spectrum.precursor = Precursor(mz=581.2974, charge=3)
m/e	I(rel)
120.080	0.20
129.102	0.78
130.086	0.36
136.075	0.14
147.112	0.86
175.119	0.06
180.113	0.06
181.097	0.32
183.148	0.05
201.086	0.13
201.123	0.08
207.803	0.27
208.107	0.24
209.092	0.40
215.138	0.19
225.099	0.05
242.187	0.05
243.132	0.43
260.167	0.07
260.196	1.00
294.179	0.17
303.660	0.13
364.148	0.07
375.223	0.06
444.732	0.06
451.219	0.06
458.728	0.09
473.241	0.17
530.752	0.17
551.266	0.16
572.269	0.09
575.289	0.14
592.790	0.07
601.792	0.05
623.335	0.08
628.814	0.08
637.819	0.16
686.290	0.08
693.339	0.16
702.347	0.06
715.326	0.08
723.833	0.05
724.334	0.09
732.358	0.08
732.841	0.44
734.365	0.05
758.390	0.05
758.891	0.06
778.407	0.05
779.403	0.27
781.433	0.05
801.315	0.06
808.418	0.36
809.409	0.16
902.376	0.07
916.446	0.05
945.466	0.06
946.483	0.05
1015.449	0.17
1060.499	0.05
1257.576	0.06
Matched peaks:
147.112: y1
260.196: y2
375.223: y3
623.335: y5
808.418: y7
945.466: y8
473.241: y8 2+
1060.499: y9
530.752: y9 2+
637.819: y11 2+
702.347: y12 2+
758.891: y13 2+
129.102: y1-H2O
130.086: y1-NH3
242.187: y2-H2O
303.660: y5-NH3 2+
734.365: y6-NH3
572.269: y10-H2O 2+
628.814: y11-H2O 2+
693.339: y12-H2O 2+
208.107: b2-H2O
209.092: b2-NH3
451.219: b4-NH3
779.403: b7-H2O
916.446: b8-H2O
458.728: b8-H2O 2+
551.266: b10-H2O 2+
601.792: b11-H2O 2+
732.841: b13-H2O 2+
575.289: parent-H2O 3+
215.138: int. LT
243.132: int. LE
364.148: int. TFD
120.080: immonium F
Proposed sequence: QPLELTN[Deamidated]HGQTFDIK (confidence 0.98)
Calculated mass: 1740.8683 Da
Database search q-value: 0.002
Order not shown by the fragments: Q1-P2, L5-T6, G9-Q10, T11-F12

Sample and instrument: Sample origin: Burkholderia sp. H5.7(2011). Sample details: strain: SRS-46; genome: SAMN08567954; material: cells; treatment: untreated (no uranium); dose: 0 µM uranium; time: 1 day; medium: 4 M medium with 0.04% yeast extract. Proteins were digested with trypsin. Source instrument: Q Exactive.